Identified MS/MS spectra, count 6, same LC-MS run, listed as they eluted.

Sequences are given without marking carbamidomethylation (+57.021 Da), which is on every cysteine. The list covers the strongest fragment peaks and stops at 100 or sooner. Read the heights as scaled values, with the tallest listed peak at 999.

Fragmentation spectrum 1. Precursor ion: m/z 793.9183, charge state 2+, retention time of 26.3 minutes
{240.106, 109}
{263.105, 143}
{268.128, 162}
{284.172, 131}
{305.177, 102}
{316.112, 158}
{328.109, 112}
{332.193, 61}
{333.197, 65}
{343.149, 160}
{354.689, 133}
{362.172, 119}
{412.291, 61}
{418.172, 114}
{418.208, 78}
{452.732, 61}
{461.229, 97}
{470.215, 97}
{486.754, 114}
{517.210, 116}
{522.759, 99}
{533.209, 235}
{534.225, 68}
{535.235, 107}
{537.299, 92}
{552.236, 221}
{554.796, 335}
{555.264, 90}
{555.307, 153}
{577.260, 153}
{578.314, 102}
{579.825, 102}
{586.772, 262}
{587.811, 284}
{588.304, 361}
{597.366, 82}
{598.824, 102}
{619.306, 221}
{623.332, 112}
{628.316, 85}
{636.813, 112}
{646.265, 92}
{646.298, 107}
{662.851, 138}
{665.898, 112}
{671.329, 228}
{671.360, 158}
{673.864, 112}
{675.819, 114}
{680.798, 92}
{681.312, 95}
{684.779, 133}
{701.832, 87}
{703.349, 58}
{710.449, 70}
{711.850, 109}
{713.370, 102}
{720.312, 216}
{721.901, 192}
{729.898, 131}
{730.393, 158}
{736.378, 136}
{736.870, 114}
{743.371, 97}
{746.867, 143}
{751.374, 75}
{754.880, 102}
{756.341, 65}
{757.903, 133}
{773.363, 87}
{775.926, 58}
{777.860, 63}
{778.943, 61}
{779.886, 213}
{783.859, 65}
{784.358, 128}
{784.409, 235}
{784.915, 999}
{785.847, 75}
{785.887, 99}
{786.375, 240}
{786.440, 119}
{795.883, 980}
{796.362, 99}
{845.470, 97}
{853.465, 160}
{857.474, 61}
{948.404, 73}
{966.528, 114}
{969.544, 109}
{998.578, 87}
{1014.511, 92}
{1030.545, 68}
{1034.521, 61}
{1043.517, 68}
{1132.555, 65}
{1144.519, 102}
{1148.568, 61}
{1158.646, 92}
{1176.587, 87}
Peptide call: EEGIKNALLSAENAK - 0.99
Share of listed intensity explained: 18%
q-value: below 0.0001
Order taken from the database: E1-G3, S10-A11, N13-K15
Ions assigned: 784.915 = p-H2O 2+, 554.796 = b11-H2O 2+, 671.329 = b6, 619.306 = y6, 316.112 = b3, 579.825 = y11 2+, 461.229 = y4, 845.470 = y8, 1158.646 = y11, 1030.545 = y10, 332.193 = y3

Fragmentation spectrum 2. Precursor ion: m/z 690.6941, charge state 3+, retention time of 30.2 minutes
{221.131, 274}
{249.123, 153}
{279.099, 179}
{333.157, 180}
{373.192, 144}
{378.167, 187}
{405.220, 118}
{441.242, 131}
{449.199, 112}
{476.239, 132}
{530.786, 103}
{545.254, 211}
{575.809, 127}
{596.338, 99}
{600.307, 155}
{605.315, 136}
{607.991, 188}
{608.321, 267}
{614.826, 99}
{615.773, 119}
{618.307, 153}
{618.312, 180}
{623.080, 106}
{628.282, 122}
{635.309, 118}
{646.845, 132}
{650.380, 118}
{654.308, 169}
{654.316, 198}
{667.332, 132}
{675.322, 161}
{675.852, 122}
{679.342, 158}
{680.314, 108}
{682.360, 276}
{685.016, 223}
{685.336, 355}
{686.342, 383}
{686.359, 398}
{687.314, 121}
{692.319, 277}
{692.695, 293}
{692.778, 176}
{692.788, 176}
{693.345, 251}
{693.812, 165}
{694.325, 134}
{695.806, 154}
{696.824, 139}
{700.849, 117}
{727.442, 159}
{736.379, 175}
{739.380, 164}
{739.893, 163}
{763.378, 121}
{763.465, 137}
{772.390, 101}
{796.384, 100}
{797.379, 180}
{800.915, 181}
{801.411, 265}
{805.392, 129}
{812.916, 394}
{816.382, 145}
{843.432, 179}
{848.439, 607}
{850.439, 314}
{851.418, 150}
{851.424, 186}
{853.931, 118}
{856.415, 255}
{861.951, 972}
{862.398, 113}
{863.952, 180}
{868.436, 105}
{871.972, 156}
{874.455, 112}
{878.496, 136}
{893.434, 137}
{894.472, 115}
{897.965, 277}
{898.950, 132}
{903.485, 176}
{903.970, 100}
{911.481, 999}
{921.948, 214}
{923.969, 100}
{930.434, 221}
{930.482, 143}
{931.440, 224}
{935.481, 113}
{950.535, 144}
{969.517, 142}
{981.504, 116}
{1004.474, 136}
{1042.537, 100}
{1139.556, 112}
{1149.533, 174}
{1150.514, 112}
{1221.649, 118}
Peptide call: TFVGTEKETQADLDLFKK - 0.90
Share of listed intensity explained: 23%
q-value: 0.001
Order taken from the database: T1-F2, T5-E6, K7-A11, D14-K18
Ions assigned: 911.481 = y16 2+, 861.951 = y15 2+, 221.131 = a2, 608.321 = y16 3+ isotope, 685.016 = p-NH3 3+, 607.991 = y16 3+, 654.308 = b12 2+, 249.123 = b2, 816.382 = b15-NH3 2+, 373.192 = b7-H2O 2+, 763.465 = y6, 878.496 = y7, 405.220 = b4, 635.309 = b6, 650.380 = y5, 530.786 = y9-NH3 2+

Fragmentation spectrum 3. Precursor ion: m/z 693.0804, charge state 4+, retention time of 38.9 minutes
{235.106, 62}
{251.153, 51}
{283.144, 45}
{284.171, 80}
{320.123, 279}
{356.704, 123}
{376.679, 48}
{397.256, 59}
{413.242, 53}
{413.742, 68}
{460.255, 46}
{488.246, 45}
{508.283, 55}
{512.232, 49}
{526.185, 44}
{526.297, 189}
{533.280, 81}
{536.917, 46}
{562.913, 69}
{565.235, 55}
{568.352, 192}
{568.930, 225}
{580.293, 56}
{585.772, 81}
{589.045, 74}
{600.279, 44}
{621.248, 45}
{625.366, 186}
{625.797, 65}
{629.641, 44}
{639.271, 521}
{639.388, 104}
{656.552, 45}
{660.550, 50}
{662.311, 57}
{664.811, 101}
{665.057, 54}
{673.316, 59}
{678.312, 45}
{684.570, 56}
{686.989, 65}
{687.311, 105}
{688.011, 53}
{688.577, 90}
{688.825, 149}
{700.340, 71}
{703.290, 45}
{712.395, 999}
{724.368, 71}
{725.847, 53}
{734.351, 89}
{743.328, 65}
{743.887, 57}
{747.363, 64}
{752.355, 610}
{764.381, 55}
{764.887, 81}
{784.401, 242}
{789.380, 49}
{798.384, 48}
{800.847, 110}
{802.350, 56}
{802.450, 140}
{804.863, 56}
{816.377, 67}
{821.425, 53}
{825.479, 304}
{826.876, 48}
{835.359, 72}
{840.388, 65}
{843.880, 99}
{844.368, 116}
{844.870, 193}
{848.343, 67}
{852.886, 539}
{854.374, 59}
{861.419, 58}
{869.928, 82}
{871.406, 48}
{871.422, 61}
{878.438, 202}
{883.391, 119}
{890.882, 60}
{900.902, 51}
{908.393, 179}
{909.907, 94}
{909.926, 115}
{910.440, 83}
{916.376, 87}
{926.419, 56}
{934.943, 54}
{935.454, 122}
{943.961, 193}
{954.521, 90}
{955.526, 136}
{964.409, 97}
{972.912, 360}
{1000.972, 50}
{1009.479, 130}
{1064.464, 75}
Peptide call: IHSGDEIMMDLKDDSQELSVEIHK - 0.99
Share of listed intensity explained: 58%
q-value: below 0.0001
Order taken from the database: S3-E6, H23-K24
Ions assigned: 712.395 = y6, 752.355 = b7, 639.271 = b6, 972.912 = b17 2+, 825.479 = y7, 878.438 = y15 2+, 844.870 = b15 2+ isotope, 943.961 = y16 2+, 526.297 = y4, 625.366 = y5, 908.393 = b16 2+, 688.825 = p-NH3 4+, 1009.479 = y17 2+, 356.704 = y6 2+, 935.454 = y16-NH3 2+, 883.391 = b8, 844.368 = b15 2+, 800.847 = b14 2+, 664.811 = y23 4+, 964.409 = b17-NH3 2+, 688.577 = p-H2O 4+, 954.521 = y8, 734.351 = b7-H2O, 869.928 = y15-NH3 2+, 533.280 = y9-NH3 2+, 764.887 = y13 2+ isotope, 284.171 = y2, 1064.464 = b19-NH3 2+, 835.359 = b15-H2O 2+, 700.340 = y12 2+, 840.388 = y22 3+, 743.328 = b13 2+, 397.256 = y3, 673.316 = y17 3+, 565.235 = b10 2+, 764.381 = y13 2+, 508.283 = y4-H2O, 934.943 = y16-H2O 2+, 665.057 = y23 4+ isotope, 413.242 = y7 2+, 251.153 = b2, 1000.972 = y17-NH3 2+, 376.679 = b7 2+, 629.641 = y16 3+
Probable second peptide in the scan: FGDVPYTDKFLAQADAEVYAPAKPR/4 at m/z 693.10, with 320.123 = b3, 568.352 = y5, 639.388 = y6, 802.450 = y7

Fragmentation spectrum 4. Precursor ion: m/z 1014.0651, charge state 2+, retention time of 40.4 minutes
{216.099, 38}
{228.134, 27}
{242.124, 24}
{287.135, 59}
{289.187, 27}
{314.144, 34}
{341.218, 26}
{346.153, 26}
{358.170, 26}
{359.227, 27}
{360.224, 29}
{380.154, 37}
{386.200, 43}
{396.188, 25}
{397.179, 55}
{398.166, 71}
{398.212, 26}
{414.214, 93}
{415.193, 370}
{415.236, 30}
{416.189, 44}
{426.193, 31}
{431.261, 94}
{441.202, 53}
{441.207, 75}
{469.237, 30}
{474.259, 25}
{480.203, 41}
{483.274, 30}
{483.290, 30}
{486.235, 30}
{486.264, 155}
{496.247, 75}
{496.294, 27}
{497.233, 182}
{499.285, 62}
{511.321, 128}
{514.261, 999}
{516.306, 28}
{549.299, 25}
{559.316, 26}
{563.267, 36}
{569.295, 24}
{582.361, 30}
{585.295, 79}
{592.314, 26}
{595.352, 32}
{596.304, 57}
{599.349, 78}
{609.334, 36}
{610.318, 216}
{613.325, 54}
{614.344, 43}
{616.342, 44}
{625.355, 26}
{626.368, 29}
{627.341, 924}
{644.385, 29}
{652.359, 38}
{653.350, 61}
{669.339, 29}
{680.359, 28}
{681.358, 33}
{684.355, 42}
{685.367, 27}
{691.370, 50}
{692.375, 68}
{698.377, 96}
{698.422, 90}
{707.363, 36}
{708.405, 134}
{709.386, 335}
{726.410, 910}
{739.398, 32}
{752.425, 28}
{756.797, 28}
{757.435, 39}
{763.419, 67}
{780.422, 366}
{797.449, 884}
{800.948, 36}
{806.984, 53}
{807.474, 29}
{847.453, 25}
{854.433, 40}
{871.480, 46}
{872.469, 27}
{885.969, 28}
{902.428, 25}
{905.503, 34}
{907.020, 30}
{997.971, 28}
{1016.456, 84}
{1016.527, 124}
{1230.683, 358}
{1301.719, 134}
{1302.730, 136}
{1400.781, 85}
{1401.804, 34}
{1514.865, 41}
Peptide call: TNAQVIVAPTFVNLQAAAAK - 0.99
Share of listed intensity explained: 72%
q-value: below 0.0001
Order taken from the database: T1-N2, P9-L14, A18-K20
Ions assigned: 514.261 = b5, 627.341 = b6, 726.410 = b7, 797.449 = b8, 415.193 = b4, 780.422 = b8-NH3, 1230.683 = y12, 709.386 = b7-NH3, 610.318 = b6-NH3, 497.233 = b5-NH3, 486.264 = a5, 1302.730 = y13 isotope, 1301.719 = y13, 708.405 = b7-H2O, 431.261 = y5, 698.422 = a7, 1400.781 = y14, 599.349 = a6, 496.247 = b5-H2O, 398.166 = b4-NH3, 692.375 = y14-NH3 2+, 287.135 = b3, 397.179 = b4-H2O, 806.984 = y16 2+, 757.435 = y15 2+, 216.099 = b2, 609.334 = b6-H2O, 314.144 = internal-NAQ, 360.224 = y4, 228.134 = internal-QV, 289.187 = y3, 341.218 = internal-QVI, 559.316 = y6

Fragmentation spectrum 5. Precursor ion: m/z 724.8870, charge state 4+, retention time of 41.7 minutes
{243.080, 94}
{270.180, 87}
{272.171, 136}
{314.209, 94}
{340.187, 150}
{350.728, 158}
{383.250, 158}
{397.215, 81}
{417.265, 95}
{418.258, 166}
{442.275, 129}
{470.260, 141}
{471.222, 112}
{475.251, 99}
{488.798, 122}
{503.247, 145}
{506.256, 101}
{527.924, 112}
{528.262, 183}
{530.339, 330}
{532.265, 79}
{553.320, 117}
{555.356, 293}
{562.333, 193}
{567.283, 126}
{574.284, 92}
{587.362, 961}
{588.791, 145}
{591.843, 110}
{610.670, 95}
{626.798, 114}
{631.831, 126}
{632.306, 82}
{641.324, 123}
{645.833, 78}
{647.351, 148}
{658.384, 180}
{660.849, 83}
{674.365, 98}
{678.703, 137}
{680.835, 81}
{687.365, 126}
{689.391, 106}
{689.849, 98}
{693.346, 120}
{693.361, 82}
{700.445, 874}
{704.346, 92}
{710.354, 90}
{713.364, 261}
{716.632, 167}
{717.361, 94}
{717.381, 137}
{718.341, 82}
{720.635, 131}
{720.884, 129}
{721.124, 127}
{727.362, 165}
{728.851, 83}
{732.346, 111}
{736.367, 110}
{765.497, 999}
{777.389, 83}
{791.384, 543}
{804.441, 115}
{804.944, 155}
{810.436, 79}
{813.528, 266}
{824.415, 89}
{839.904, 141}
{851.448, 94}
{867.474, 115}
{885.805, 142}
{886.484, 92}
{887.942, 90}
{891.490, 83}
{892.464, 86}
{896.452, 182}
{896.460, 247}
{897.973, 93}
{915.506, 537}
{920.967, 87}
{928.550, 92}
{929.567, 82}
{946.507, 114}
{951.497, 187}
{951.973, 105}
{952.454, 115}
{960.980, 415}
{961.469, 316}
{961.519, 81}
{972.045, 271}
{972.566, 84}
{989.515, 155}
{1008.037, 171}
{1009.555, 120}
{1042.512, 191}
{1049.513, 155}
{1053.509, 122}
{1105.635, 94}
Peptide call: NQNIHKEPTNLYEPIEYILGLGGKR - 0.99
Share of listed intensity explained: 41%
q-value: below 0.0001
Order taken from the database: N1-P8, T9-N10, Y12-E13, L21-R25
Ions assigned: 587.362 = y6, 700.445 = y7, 791.384 = b13 2+, 960.980 = b16 2+, 530.339 = y5, 961.469 = b8, 813.528 = y8, 1042.512 = b17 2+, 528.262 = b13 3+ isotope, 896.452 = b15 2+, 658.384 = y12 2+, 1008.037 = y18-H2O 2+, 350.728 = y7 2+, 804.944 = y14 2+ isotope, 340.187 = internal-EPI, 503.247 = internal-LYEP, 588.791 = b10 2+, 839.904 = b14 2+, 717.381 = b6-H2O, 720.635 = p-NH3 4+, 720.884 = p-NH3 4+ isotope, 488.798 = y9 2+, 553.320 = y10 2+, 804.441 = y14 2+, 952.454 = b16-NH3 2+, 527.924 = b13 3+, 951.973 = b16-H2O 2+, 1105.635 = y10, 887.942 = b15-NH3 2+, 718.341 = b12-NH3 2+

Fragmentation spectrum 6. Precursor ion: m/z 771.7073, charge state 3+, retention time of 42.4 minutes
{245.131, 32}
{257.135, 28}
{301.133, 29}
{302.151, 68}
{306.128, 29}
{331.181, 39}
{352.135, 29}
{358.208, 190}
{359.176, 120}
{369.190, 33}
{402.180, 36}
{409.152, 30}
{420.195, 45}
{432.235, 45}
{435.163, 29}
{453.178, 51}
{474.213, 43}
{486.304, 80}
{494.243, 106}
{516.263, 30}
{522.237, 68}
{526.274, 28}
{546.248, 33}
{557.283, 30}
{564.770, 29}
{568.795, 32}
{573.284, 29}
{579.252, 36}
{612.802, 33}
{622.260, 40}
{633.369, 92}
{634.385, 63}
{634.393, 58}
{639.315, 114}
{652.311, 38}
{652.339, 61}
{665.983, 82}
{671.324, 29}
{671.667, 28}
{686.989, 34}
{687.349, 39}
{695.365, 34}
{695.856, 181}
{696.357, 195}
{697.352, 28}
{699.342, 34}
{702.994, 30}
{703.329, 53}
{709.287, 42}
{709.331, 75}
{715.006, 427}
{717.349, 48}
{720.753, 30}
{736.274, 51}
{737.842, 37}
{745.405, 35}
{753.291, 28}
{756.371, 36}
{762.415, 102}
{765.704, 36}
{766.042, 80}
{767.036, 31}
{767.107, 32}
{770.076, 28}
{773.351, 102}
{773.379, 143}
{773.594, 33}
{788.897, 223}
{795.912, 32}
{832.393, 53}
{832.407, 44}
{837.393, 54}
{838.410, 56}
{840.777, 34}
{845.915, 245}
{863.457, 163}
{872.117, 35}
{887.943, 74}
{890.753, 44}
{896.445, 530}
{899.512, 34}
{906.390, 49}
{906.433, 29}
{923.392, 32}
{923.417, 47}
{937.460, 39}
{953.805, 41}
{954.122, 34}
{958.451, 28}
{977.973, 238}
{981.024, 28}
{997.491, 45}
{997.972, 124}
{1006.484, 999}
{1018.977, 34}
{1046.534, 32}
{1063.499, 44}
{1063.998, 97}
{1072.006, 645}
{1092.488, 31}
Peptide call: GIMGYTNWLNNWTEFKPNK - 0.99
Share of listed intensity explained: 70%
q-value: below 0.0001
Order taken from the database: G1-I2, N10-W12, P17-K19
Ions assigned: 1006.484 = y16 2+, 1072.006 = y17 2+, 896.445 = y14 2+, 715.006 = y17 3+, 845.915 = y13 2+, 977.973 = y15 2+, 788.897 = y12 2+, 696.357 = y11 2+ isotope, 358.208 = y3, 695.856 = y11 2+, 863.457 = y7, 997.972 = y16-NH3 2+, 359.176 = b4, 639.315 = y10 2+, 494.243 = a5, 762.415 = y6, 1063.998 = y17-NH3 2+ isotope, 633.369 = y5, 766.042 = p-NH3 3+, 486.304 = y4, 887.943 = y14-NH3 2+, 302.151 = b3, 522.237 = b5, 837.393 = y13-NH3 2+, 453.178 = internal-MGYT, 906.390 = b8-NH3, 923.417 = b8, 432.235 = y7 2+, 997.491 = y16-H2O 2+, 1063.499 = y17-NH3 2+, 331.181 = a4, 687.349 = y11-NH3 2+, 765.704 = p-H2O 3+, 245.131 = internal-IM, 516.263 = y8-H2O 2+, 573.284 = y9-H2O 2+, 352.135 = internal-MGY, 671.324 = y16 3+

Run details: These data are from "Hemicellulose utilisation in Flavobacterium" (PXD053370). Sample origin: Flavobacterium sp. F52. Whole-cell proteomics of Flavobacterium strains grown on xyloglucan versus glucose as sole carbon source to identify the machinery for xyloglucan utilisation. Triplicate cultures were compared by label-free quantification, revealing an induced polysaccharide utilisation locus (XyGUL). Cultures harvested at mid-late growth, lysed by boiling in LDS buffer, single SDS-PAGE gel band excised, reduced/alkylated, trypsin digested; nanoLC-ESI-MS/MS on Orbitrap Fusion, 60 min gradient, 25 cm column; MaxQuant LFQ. The sample: strain: DSM2064 (UW101); material: whole cells; medium: minimal A medium with glucose. Peptides were generated by digestion with trypsin. Recorded on Orbitrap Fusion.